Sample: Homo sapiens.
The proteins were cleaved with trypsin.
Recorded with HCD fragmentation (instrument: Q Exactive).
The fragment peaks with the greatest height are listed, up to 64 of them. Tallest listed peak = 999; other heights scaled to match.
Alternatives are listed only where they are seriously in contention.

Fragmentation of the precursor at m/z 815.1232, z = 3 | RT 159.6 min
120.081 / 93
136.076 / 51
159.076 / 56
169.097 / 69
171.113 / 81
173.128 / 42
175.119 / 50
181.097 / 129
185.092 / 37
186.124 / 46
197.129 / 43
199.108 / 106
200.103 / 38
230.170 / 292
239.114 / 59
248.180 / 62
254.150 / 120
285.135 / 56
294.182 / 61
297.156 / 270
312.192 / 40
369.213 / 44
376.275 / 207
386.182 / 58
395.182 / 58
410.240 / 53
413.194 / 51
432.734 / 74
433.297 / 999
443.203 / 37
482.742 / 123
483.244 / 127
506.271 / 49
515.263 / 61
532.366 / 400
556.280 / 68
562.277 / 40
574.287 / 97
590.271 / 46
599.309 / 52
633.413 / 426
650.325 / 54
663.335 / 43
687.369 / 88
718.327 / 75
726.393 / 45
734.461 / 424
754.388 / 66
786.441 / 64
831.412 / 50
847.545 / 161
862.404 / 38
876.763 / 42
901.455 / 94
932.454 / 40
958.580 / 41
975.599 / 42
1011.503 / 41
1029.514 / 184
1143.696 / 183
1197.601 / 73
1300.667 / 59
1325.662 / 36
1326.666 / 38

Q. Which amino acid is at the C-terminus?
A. The residue is lysine (K).

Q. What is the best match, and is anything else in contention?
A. ASLPTLGFTHFQPAQLTTVGK[+229.1629]
Probability: 0.99

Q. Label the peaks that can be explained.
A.
376.275 y1
433.297 y2
532.366 y3
633.413 y4
734.461 y5
847.545 y6
975.599 y7
1143.696 y9
159.076 b2
369.213 b4
1300.667 b12
958.580 y7-NH3
254.150 b3-H2O
169.097 int PA
171.113 int LG
181.097 int PT-H2O
199.108 int PT
200.103 int AQ
239.114 int TH
285.135 int HF
294.182 int LPT-H2O
297.156 int QPA
312.192 int LPT
386.182 int FTH
410.240 int PAQL
413.194 int HFQ
443.203 int GFTH
120.081 imm. F
230.170 intact tag

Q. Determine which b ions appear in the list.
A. b2, b4 and b12.